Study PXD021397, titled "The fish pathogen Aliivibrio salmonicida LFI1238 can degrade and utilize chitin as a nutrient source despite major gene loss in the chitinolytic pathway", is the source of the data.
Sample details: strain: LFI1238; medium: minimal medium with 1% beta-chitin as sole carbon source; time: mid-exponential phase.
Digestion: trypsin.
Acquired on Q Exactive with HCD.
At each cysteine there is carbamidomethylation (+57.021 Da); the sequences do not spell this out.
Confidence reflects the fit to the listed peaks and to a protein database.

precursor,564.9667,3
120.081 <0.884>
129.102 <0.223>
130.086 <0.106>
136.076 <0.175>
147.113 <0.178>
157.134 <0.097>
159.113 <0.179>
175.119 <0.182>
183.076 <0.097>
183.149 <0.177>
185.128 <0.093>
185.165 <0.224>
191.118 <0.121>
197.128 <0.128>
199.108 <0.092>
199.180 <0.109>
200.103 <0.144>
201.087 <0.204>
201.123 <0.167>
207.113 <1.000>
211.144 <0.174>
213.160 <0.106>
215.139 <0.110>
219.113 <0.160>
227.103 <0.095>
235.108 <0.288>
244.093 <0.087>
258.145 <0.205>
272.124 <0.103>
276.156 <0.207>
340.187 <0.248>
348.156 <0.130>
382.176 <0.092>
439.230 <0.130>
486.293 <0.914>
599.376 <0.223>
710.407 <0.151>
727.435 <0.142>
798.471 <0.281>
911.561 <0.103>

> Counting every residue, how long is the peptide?
A total of 15 residues.

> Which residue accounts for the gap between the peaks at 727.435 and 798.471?
The distance between the peaks is 71.036, which fits the residue mass of alanine (A), 71.037.

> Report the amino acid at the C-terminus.
Lysine, K.

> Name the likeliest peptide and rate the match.
SFFAEAELAQLPLEK
Estimated probability: 0.99
Next best: none in contention

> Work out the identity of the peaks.
207.113 (a2+), 486.293 (y4+), 120.081 (F immonium), 235.108 (b2+), 798.471 (y7+), 340.187 (int(PLE)), 129.102 (y1-H2O+), 599.376 (y5+), 276.156 (y2+), 258.145 (y2-H2O+), 201.087 (int(AE)), 147.113 (y1+), 183.149 (int(LP-CO)), 211.144 (int(LP)), 219.113 (int(FA)), 710.407 (y6-NH3+), 200.103 (int(AQ)), 727.435 (y6+), 348.156 (int(FAE)), 191.118 (int(FA-CO)), 130.086 (y1-NH3+), 272.124 (int(AEA)), 911.561 (y8+), 183.076 (int(AE-H2O)), 157.134 (int(LA-CO)), 185.128 (int(LA)), 382.176 (b3+)